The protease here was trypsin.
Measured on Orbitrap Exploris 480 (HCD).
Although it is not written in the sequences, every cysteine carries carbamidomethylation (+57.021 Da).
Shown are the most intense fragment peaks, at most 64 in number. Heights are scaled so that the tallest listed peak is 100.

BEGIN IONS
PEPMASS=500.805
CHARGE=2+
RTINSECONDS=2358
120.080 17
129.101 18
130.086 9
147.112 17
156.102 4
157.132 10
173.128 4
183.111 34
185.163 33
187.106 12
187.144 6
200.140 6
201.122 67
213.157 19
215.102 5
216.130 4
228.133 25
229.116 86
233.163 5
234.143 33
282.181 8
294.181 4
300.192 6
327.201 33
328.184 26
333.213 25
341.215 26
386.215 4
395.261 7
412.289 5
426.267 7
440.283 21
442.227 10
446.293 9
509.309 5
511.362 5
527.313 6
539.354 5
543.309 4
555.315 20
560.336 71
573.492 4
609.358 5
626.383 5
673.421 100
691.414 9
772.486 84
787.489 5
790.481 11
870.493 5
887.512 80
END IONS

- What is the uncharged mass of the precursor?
  With 1.00728 as the proton mass, (m/z − 1.00728) × 2 = 999.595 Da.

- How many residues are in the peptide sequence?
  Residues: 9.

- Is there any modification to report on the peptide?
  None.

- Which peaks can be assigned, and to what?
  147.112: y1
234.143: y2
333.213: y3
446.293: y4
560.336: y5
673.421: y6
772.486: y7
887.512: y8
229.116: b2
328.184: b3
555.315: b5
129.101: y1-H2O
130.086: y1-NH3
216.130: y2-H2O
543.309: y5-NH3
870.493: y8-NH3
201.122: a2
300.192: a3
527.313: a5
185.163: internal-VI-CO
187.106: internal-VS
200.140: internal-IN-CO
213.157: internal-VI
215.102: internal-DV
228.133: internal-IN
327.201: internal-VIN
341.215: internal-INL
440.283: internal-VINL
442.227: internal-DVIN

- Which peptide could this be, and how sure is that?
  1. LDVINLVSK (prob. 0.99)

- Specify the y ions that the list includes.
  y1, y2, y3, y4, y5, y6, y7 and y8.